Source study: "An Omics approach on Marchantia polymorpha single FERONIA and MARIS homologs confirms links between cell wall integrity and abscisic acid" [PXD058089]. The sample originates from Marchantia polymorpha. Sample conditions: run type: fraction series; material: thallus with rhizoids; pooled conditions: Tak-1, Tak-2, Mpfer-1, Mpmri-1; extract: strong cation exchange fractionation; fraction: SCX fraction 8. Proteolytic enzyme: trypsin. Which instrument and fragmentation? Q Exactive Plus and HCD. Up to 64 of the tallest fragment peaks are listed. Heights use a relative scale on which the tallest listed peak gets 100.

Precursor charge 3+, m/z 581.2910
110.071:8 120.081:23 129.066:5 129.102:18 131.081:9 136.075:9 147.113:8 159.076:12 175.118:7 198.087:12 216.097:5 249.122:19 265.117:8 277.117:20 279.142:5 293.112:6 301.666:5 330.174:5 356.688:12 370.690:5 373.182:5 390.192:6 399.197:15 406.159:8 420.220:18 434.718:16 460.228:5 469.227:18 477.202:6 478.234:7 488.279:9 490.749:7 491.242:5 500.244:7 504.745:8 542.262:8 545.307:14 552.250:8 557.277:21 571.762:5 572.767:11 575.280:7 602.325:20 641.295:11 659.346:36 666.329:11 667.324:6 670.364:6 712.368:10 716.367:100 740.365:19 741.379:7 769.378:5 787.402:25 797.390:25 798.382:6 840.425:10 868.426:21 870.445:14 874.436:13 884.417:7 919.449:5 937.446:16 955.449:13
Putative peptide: TDRPGGGVGASAGGGGGGGGLK
Confidence in the match: secure
Competing matches: none in contention
Calculated monoisotopic mass: 1740.8503 Da; Error: +0.5 ppm; Intensity explained: 65%
Fragment matches: y1 147.113, y6 488.279, y7 545.307, y8 602.325, y8(2+) 301.666, y9 659.346, y9(2+) 330.174, y10 716.367, y11 787.402, y12 874.436, b3 373.182, b7 641.295, b8 740.365, b8(2+) 370.690, b9 797.390, b9(2+) 399.197, b10 868.426, b10(2+) 434.718, b11 955.449, b11(2+) 478.234, b13(2+) 542.262, b21(2+) 798.382, y1-H2O 129.102, b9-H2O(2+) 390.192, b11-H2O 937.446, b11-H2O(2+) 469.227, b12-H2O(2+) 504.745, a8 712.368, a10 840.425, precursor-H2O(3+) 575.280, internal-GA 129.066, internal-AS-CO 131.081, internal-AS 159.076, internal-GAS-H2O 198.087, internal-GAS 216.097